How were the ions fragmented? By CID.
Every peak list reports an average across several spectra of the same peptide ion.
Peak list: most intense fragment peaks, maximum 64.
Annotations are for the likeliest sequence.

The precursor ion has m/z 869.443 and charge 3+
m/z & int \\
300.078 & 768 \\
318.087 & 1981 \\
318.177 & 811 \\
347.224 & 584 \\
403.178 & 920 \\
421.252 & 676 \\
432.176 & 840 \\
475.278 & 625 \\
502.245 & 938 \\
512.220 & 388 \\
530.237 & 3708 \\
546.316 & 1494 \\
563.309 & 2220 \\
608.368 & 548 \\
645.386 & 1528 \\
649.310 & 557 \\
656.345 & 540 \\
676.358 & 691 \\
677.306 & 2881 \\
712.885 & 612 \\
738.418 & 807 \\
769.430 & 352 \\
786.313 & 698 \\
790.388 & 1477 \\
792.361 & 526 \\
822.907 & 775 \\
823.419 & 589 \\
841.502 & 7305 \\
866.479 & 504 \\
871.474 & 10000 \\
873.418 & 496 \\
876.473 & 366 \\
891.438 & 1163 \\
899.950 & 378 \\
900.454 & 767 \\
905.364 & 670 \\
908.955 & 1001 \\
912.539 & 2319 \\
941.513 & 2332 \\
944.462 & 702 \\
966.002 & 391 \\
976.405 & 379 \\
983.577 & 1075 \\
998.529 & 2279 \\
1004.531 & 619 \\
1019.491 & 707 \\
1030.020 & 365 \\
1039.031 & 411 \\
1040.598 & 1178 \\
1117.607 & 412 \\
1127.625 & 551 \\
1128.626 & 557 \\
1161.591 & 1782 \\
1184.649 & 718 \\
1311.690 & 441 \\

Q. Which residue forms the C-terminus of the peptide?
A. K, lysine.

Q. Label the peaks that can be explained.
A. y3 = 347.224; y4 = 475.278; y5 = 546.316; y6 = 645.386; y8 = 841.502; y8++ = 421.252; y9 = 912.539; y10 = 983.577; y11 = 1040.598; y12 = 1127.625; y13 = 1184.649; y19++ = 822.907; y21++ = 908.955; y23++ = 1039.031; b3 = 318.087; b5 = 530.237; b6 = 677.306; b7 = 790.388; b8 = 891.438; b10 = 1019.491; y21-H2O++ = 899.950; y23-H2O++ = 1030.020; b3-H2O = 300.078; b8-H2O = 873.418; b9-H2O = 944.462; a5 = 502.245; a6 = 649.310; PVVAQI internal = 608.368; y19++ iso1 = 823.419; y21-H2O++ iso1 = 900.454; y12 iso1 = 1128.626

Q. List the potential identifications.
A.
1) DSDLVFITAGMGGGTGSGAAPVVAQISK [confident]

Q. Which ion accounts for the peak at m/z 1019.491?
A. The annotation at m/z 1019.491 is b10, which stands for the first 10 residues (DSDLVFITAG), charge 1+.

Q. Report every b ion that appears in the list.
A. b3, b5, b6, b7, b8 and b10.

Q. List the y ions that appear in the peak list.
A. y3, y4, y5, y6, y8, y9, y10, y11, y12, y13, y19, y21 and y23.